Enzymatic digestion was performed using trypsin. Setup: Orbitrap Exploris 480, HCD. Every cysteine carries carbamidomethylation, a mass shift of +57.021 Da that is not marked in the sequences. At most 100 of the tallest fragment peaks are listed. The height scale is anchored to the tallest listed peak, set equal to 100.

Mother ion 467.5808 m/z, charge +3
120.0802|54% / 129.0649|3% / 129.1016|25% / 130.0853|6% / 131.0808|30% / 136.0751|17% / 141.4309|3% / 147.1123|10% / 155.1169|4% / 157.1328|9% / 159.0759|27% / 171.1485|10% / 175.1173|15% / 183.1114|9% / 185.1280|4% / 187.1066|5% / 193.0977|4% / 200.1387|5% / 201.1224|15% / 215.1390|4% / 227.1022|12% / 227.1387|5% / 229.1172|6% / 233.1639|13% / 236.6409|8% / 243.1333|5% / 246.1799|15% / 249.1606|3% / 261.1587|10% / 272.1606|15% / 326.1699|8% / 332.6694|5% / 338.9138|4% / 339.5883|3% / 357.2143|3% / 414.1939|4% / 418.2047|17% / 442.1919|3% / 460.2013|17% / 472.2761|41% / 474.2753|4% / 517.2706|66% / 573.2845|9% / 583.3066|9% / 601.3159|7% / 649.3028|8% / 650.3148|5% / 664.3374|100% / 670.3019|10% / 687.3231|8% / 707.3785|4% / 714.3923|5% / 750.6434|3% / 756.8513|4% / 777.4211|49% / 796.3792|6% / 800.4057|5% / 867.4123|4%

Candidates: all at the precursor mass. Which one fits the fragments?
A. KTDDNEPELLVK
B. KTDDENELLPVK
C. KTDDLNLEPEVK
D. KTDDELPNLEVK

Which one? C, KTDDLNLEPEVK. b and y ions with a match: 3 for A, 3 for B, 10 for C and 3 for D.

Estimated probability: 99%
Fragment matches:
y1-18 129.1016
y1-17 130.0853
y1 147.1123
y4(2+) 236.6409
y2 246.1799
PEV internal 326.1699
y3-18 357.2143
b4-18 442.1919
b4 460.2013
y4 472.2761
b5 573.2845
y5-18 583.3066
y5 601.3159
b6-17 670.3019
b6 687.3231
y6 714.3923
b7 800.4057